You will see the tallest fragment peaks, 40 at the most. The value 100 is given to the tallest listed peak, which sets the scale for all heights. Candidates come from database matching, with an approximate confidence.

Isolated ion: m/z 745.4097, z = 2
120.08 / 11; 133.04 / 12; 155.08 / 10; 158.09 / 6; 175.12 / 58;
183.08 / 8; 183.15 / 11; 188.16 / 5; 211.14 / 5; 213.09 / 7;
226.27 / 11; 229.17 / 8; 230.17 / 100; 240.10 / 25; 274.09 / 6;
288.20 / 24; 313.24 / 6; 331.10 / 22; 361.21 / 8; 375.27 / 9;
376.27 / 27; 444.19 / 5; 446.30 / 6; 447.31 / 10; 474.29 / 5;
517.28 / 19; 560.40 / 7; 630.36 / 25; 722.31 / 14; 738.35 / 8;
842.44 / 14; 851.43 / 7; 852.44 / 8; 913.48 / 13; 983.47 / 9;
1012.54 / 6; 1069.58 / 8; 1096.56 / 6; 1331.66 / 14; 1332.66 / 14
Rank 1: (tmt)-MLSFGFSDK(tmt) 0.90
Mods: a TMT 6/10/11-plex tag on the N-terminus and a TMT 6/10/11-plex tag on K9; Elemental formula: C63[13C]8H110N12[15N]2O18S; Precursor mass error: -0.3 ppm; Bonds covered: 3 of 8; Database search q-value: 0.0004
Fragment annotation:
120.08 / 11 [immonium F]; 133.04 / 12 [n/a]; 155.08 / 10 [n/a]; 158.09 / 6 [n/a]; 175.12 / 58 [n/a];
183.08 / 8 [n/a]; 183.15 / 11 [n/a]; 188.16 / 5 [n/a]; 211.14 / 5 [n/a]; 213.09 / 7 [n/a];
226.27 / 11 [n/a]; 229.17 / 8 [n/a]; 230.17 / 100 [intact tag]; 240.10 / 25 [n/a]; 274.09 / 6 [n/a];
288.20 / 24 [n/a]; 313.24 / 6 [n/a]; 331.10 / 22 [n/a]; 361.21 / 8 [b1+]; 375.27 / 9 [n/a];
376.27 / 27 [y1+]; 444.19 / 5 [n/a]; 446.30 / 6 [a2+]; 447.31 / 10 [n/a]; 474.29 / 5 [b2+];
517.28 / 19 [n/a]; 560.40 / 7 [n/a]; 630.36 / 25 [n/a]; 722.31 / 14 [n/a]; 738.35 / 8 [n/a];
842.44 / 14 [n/a]; 851.43 / 7 [n/a]; 852.44 / 8 [n/a]; 913.48 / 13 [n/a]; 983.47 / 9 [n/a];
1012.54 / 6 [n/a]; 1069.58 / 8 [n/a]; 1096.56 / 6 [n/a]; 1331.66 / 14 [n/a]; 1332.66 / 14 [n/a]

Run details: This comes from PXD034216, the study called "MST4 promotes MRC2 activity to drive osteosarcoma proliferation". The origin of the sample is Homo sapiens. For digestion, trypsin was used. These are HCD spectra acquired on Orbitrap Fusion.